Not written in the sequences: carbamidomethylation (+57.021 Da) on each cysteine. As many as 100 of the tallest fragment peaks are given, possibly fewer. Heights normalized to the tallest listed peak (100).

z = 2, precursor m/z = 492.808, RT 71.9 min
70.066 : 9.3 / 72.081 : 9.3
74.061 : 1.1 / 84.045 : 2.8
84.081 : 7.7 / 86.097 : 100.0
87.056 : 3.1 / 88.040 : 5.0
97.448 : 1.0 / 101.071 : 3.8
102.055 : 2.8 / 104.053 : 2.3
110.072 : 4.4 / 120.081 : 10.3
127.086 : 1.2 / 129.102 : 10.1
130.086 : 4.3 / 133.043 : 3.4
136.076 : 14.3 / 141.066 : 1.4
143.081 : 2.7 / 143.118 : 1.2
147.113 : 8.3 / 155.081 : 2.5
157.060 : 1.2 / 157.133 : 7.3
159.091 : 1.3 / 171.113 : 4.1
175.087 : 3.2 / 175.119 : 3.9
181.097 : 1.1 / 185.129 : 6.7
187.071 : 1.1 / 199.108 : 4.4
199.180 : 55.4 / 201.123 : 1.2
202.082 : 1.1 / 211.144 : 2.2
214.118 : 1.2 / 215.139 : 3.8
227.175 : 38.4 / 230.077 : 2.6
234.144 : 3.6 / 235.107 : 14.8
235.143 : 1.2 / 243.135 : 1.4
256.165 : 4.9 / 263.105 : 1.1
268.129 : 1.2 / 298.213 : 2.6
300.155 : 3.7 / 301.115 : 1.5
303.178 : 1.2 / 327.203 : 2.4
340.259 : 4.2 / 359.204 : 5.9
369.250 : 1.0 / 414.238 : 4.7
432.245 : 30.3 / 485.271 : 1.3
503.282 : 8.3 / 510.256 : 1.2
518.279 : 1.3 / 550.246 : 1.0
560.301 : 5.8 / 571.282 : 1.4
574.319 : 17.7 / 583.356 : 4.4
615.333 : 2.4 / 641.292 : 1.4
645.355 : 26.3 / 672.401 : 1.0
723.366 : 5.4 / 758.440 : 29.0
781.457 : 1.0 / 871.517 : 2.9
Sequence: ILLAAAPTSK, probability 99%
Modifications: none
Formula: C45H81N11O13
Monoisotopic mass: 983.6015 Da
Share of listed intensity explained: 73%
Observed mass: 983.601 Da
Peak identities:
- y1, 147.113
- y2, 234.144
- y4, 432.245
- y5, 503.282
- y6, 574.319
- y7, 645.355
- y8, 758.440
- y9, 871.517
- b2, 227.175
- b3, 340.259
- y1-H2O, 129.102
- y1-NH3, 130.086
- y4-H2O, 414.238
- y5-H2O, 485.271
- a2, 199.180
- AA internal, 143.081
- LA-CO internal, 157.133
- PT-CO internal, 171.113
- PT-H2O internal, 181.097
- LA internal, 185.129
- PT internal, 199.108
- AAA internal, 214.118
- LAA internal, 256.165
- LLA internal, 298.213
- LAAA internal, 327.203
- LLAA internal, 369.250
- imm P, 70.066
- imm T, 74.061
- imm K-NH3, 84.081
- imm L/I, 86.097

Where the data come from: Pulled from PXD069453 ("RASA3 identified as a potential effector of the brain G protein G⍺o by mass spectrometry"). The sample analysed here came from Mus musculus. Sample conditions: material: whole brain lysate immunoprecipitate; treatment: control IgG IP; extract: gel plug in-gel tryptic digest. Proteins were digested with trypsin. Acquisition instrument: Q Exactive Plus.